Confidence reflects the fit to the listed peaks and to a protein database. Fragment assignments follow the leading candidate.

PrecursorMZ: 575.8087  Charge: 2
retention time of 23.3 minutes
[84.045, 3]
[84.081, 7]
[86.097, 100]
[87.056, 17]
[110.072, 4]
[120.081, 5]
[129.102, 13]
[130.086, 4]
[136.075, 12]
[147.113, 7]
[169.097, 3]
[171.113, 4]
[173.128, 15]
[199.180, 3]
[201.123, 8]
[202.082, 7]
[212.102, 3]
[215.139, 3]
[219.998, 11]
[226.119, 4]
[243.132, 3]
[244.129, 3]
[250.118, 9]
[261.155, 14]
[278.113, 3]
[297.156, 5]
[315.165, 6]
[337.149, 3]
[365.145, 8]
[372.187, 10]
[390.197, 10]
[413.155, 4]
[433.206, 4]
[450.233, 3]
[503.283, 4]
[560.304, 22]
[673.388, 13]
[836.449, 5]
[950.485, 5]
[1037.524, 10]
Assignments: 84.045 (immonium E-H2O), 84.081 (immonium K-NH3), 86.097 (immonium L/I), 87.056 (immonium N), 129.102 (y1-H2O), 130.086 (y1-NH3), 136.075 (immonium Y), 147.113 (y1), 171.113 (internal LG), 173.128 (a2), 201.123 (b2), 202.082 (internal SN), 215.139 (internal IE-CO), 243.132 (internal IE), 244.129 (y2-NH3), 250.118 (internal NY-CO), 261.155 (y2), 278.113 (internal NY), 297.156 (b3-H2O), 315.165 (b3), 365.145 (internal SNY), 372.187 (y3-H2O), 390.197 (y3), 503.283 (y4), 560.304 (y5), 673.388 (y6), 836.449 (y7), 950.485 (y8), 1037.524 (y9)
Putative IDs:
- ISNYLGIENK, 99%
Mods: none | Molecular formula: C51H83N13O17 | Calculated mass: 1149.6030 Da | Precursor error: -0.1 ppm | Cleavages seen: 9 of 9 | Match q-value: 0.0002 | Source protein: Small exported membrane protein 1 (PF3D7_0702400, Q8IC43) | Organism: Plasmodium falciparum | Precursor neutral mass: 1149.603 Da

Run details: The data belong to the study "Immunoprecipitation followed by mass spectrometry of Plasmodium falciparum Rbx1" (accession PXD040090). Derived from Plasmodium falciparum 3D7. Conditions of this sample: treatment: Myc-Trap immunoprecipitation; extract: anti-Myc immunoprecipitate eluate. Digestion of the proteins employed trypsin. Precursors were fragmented using HCD; instrument: Q Exactive HF.